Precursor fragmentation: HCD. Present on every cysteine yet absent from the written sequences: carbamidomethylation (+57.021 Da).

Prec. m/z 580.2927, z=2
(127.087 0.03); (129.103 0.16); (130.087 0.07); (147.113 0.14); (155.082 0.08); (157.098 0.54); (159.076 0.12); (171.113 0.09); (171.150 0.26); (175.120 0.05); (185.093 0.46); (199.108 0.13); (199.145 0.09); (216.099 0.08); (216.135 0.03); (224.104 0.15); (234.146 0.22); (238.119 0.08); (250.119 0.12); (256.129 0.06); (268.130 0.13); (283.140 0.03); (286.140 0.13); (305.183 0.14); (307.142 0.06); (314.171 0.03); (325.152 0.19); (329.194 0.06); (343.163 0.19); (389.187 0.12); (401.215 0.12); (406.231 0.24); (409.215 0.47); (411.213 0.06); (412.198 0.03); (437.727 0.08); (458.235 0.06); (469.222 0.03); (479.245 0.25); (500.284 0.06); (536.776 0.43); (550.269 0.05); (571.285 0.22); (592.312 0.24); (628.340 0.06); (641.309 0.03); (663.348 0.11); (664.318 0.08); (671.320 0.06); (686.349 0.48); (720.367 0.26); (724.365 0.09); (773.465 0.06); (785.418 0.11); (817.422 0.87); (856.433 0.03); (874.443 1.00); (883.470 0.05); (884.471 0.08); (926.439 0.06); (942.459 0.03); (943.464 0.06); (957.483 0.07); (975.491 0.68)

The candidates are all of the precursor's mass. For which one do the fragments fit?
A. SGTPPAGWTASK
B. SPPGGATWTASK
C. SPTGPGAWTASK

The peptide is SPTGPGAWTASK (C).

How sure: firm
Peak assignments:
y9: 874.44
y8: 817.42
y10: 975.49
a2: 157.10
y8^2: 409.22
b2: 185.09
y11^2: 536.78
y7: 720.37
y10-18^2: 479.25
y5: 592.31
y4: 406.23
y2: 234.15
precursor-18^2: 571.29
b4: 343.16
b4-18: 325.15
y1-18: 129.10
y3: 305.18
y1: 147.11
b3: 286.14
b3-18: 268.13
internal PT: 199.11
internal TG: 159.08
y6: 663.35
internal PT-28: 171.11
y9^2: 437.73
internal GP: 155.08
internal PTG-18: 238.12
y10-18: 957.48
y1-17: 130.09
internal PTG: 256.13
b10: 926.44
b7-18: 550.27
internal GP-28: 127.09
internal GPGA: 283.14
y2-18: 216.14
internal PGAW: 412.20
y9-18: 856.43